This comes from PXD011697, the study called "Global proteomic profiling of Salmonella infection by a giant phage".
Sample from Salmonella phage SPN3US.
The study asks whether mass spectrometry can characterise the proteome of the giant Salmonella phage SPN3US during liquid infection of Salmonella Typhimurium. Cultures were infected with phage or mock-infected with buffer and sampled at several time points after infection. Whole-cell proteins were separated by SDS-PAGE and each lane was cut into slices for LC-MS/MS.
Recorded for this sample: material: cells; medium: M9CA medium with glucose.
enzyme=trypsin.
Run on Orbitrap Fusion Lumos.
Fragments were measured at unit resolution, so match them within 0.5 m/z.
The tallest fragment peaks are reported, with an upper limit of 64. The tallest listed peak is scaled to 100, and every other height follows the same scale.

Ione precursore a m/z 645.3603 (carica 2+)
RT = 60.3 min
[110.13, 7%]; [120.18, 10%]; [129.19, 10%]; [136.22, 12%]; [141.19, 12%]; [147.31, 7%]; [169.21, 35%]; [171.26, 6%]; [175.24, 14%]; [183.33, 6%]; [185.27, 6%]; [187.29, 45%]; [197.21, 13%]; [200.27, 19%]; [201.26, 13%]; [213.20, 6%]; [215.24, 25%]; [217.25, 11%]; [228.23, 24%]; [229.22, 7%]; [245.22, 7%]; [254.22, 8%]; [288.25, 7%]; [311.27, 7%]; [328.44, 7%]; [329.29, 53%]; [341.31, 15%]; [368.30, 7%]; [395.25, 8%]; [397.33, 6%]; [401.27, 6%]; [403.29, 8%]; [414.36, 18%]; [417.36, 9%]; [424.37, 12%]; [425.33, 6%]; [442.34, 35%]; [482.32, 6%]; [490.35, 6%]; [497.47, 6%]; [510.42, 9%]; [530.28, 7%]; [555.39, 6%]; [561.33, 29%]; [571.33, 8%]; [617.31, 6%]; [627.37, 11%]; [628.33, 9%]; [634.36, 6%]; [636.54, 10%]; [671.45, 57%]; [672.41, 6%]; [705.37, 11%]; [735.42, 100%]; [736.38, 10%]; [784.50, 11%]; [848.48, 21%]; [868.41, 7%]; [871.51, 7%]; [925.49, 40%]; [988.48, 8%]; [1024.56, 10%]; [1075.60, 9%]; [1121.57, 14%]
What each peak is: 129.19: y1-H2O, 147.31: y1, 187.29: a2, 197.21: b2-H2O, 215.24: b2, 228.23: y2-H2O, 311.27: b3-H2O, 329.29: b3, 368.30: y7++, 414.36: a4, 424.37: b4-H2O, 442.34: b4, 555.39: b5, 634.36: b6-H2O, 636.54: parent-H2O++, 735.42: y7, 736.38: y7 13C, 848.48: y8, 868.41: b8-H2O, 1075.60: y10
Top candidate: TLNLIPSM[Oxidation]ASVK
Assignment confidence: 90%
Modified residues: oxidation on M8 | Molecular formula: C56H100N14O18S | Neutral mass: 1288.706 Da | Order taken from the database: T1-L2, P6-V11